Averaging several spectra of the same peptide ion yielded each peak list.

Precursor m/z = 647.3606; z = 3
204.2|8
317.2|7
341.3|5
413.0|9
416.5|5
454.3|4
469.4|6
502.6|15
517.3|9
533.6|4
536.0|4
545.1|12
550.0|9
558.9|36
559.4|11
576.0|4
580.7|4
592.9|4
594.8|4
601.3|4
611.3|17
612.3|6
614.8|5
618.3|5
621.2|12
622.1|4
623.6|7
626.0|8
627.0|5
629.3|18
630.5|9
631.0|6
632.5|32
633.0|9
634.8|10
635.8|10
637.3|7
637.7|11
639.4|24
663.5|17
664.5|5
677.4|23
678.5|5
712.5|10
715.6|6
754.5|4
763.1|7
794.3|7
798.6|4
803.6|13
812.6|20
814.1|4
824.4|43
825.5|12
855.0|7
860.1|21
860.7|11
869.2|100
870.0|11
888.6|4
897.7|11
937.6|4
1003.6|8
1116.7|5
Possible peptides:
- SVIHLLPNELFC[Carbamidomethyl]TVLGK - 0.99
Mods: carbamidomethylation on C12
Monoisotopic mass: 1939.0601 Da
Cleavages seen: 9 of 16
Order taken from the database: S1-L6, P7-E9
Assigned peaks: y_2 (204.2), y_3 (317.2), y_7++ (413.0), y_8++ (469.4), b_9++ (502.6), y_5 (517.3), b_10-H2O++ (550.0), b_10++ (558.9), b_11++ (632.5), y_11++ (639.4), b_6 (663.5), b_6 13C (664.5), y_6 (677.4), y_6 13C (678.5), b_12++ (712.5), b_13++ (763.1), b_14-H2O++ (803.6), b_14++ (812.6), y_7 (824.4), y_7 13C (825.5), b_15-H2O++ (860.1), b_15++ (869.2), b_16++ (897.7), y_8 (937.6), b_9 (1003.6), b_10 (1116.7)

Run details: Sample species: Schizosaccharomyces pombe. MS2 fragmentation method: CID. Fragment masses are of low resolution, good to about 0.5 m/z.